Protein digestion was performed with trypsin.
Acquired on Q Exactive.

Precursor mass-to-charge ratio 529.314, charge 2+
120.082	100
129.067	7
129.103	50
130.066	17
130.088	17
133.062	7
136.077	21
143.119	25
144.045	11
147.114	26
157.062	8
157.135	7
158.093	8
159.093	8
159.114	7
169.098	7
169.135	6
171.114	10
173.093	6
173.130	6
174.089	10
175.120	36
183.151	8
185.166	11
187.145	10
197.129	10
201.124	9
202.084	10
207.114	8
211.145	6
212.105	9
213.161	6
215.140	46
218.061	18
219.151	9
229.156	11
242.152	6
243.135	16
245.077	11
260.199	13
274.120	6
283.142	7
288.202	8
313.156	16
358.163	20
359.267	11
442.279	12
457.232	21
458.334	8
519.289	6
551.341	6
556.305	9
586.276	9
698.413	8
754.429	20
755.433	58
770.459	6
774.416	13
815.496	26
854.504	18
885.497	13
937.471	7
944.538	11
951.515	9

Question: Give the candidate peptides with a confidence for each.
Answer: LEDEIVVLK (prob. 99%)

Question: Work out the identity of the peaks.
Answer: y(1)+ = 147.114; y(2)+ = 260.199; y(3)+ = 359.267; y(4)+ = 458.334; y(7)+ = 815.496; y(8)+ = 944.538; b(2)+ = 243.135; b(3)+ = 358.163; y(1)-H2O+ = 129.103; y(1)-NH3+ = 130.088; a(2)+ = 215.140; int. DEIV = 457.232

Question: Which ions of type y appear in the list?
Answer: y1, y2, y3, y4, y7 and y8.

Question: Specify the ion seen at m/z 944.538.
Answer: The identity of the m/z 944.538 peak is y(8)+: the last 8 residues (EDEIVVLK), charge 1+.

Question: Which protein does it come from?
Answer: WEB family protein At5g16730, chloroplastic (At5g16730, Q9LFE4), residues 270 to 278 (shared; other genes: 2).

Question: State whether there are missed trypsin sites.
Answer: No, none.